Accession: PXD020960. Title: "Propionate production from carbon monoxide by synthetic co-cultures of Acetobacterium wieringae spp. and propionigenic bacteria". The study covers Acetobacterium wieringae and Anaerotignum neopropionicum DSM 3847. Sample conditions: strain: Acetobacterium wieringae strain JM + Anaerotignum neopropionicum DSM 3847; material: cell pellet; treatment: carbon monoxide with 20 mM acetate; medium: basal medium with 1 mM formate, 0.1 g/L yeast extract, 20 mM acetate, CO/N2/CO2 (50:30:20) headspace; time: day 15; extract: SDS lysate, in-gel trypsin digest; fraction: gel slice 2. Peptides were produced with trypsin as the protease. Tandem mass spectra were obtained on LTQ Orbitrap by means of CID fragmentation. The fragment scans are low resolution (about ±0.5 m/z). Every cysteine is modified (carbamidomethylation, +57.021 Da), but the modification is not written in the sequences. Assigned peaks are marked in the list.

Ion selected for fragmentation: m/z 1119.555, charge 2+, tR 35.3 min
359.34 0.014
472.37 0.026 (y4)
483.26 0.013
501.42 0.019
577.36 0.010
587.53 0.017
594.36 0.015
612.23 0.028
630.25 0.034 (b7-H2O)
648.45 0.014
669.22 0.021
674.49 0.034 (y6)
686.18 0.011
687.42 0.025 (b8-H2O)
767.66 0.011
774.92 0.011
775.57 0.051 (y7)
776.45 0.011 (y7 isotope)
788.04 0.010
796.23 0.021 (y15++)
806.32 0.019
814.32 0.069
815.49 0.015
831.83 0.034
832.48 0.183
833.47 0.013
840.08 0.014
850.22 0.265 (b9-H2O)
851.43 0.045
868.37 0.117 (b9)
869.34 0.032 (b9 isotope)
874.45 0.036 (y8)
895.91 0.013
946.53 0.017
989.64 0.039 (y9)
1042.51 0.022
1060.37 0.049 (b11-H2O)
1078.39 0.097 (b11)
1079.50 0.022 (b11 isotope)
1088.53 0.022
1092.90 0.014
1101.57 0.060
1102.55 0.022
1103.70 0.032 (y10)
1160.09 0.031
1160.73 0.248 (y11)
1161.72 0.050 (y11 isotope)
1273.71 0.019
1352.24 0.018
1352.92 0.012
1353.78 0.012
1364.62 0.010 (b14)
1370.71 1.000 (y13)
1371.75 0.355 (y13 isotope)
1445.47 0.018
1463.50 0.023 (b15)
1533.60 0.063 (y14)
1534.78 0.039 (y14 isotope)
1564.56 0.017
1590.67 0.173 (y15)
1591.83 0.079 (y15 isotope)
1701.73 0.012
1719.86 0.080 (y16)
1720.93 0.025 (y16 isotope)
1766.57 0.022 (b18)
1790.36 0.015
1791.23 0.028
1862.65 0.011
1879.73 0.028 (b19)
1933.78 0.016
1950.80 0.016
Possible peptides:
1) SGTTTAEGYPIGNDVTSDLAIR | 0.99
Calculated monoisotopic mass: 2237.0812 Da
Backbone bonds with an ion: 12 of 21
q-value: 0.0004
From protein: ABC transporter substrate-binding protein (FXB42_09930, A0A5D0WKR7)
Organism: Acetobacterium wieringae
Order taken from the database: S1-A6, P10-I11, S17-D18, A20-R22